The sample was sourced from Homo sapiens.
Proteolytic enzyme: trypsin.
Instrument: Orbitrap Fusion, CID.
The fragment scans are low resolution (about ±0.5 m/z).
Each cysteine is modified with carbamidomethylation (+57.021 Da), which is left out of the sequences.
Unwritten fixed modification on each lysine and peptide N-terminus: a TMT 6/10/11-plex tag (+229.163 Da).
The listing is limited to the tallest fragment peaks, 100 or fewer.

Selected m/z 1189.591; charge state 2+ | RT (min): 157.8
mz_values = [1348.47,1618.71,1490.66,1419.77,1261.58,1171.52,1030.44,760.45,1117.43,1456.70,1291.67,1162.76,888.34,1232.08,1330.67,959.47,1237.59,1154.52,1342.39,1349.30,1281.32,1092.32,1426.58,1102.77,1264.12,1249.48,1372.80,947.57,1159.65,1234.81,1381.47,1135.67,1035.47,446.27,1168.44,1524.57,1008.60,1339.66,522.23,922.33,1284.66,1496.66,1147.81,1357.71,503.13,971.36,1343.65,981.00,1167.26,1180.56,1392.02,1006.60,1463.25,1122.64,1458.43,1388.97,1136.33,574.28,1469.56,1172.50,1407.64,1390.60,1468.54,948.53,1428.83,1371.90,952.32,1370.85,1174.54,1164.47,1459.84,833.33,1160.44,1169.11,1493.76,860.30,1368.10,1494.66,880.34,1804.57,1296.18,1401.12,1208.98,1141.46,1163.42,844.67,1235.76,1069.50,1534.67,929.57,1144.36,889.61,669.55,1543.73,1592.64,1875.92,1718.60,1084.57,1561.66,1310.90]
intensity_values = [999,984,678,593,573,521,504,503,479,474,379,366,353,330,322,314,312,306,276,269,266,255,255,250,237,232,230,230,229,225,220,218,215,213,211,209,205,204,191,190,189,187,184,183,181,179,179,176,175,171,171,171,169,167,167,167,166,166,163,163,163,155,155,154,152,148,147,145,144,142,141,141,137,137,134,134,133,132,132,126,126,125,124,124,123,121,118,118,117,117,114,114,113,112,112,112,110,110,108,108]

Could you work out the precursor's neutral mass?
The value is 2377.167 Da, the product of (m/z − 1.00728) and 2.

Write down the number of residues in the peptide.
Residues: 22.

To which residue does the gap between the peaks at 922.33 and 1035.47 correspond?
The gap comes to 113.14. The residue that fits is leucine or isoleucine (L/I), residue mass 113.08.

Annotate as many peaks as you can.
y12 (1348.47); y16 (1618.71); y14 (1490.66); y13 (1419.77); y11 (1261.58); b10 (1030.44); b6 (760.45); b11 (1117.43); b14 (1456.70); b8 (888.34); b9 (959.47); y12 13C (1349.30); y9 (1035.47); b2 (446.27); y4 (522.23); y8 (922.33); b3 (503.13); b13 (1343.65); prec-H2O++ (1180.56); b4 (574.28); y10 (1164.47); a8 (860.30); b15 or y15-H2O (1543.73); y19 (1875.92); y15 (1561.66)

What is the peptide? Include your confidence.
- SEGAGEGAAASPELSALEEAFR, 0.99

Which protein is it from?
Tubulin polymerization-promoting protein (TPPP, O94811), residues 35 to 56.

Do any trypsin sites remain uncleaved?
The peptide contains none.

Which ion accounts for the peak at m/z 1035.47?
The peak at m/z 1035.47 belongs to y9, i.e. the last 9 residues (LSALEEAFR), charge 1+.